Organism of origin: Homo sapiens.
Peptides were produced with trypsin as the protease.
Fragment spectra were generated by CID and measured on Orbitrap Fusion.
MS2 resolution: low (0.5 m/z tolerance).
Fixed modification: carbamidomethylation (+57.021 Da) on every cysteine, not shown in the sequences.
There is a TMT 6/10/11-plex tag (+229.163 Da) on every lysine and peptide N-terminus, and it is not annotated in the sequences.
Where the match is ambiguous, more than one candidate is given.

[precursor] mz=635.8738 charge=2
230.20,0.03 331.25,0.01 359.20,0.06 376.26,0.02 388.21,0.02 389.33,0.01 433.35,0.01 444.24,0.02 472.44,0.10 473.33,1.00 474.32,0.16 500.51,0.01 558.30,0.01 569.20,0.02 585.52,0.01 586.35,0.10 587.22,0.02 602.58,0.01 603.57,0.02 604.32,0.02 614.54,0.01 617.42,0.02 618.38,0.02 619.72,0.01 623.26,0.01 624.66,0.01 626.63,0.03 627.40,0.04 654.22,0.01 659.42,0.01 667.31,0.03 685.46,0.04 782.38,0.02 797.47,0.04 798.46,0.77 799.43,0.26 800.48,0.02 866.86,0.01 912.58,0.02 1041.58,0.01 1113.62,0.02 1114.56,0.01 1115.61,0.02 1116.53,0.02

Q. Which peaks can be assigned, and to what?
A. 376.26 (y(1) +K), 473.33 (y(2) +P), 667.31 (y(4) +PP), 604.32 (b(4)), 798.46 (b(6) +PP), 359.20 (y(1)-NH3), 586.35 (b(4)-H2O), 474.32 (y(2) M+1), 587.22 (b(4)-H2O M+1), 799.43 (b(6) M+1)

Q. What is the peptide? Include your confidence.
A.
  TSADPPPK | very likely, 90%

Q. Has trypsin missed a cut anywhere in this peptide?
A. Zero.

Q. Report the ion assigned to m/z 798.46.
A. At m/z 798.46 the ion is b(6), which denotes the first 6 residues (TSADPP), charge 1+.

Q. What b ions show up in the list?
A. b4 and b6.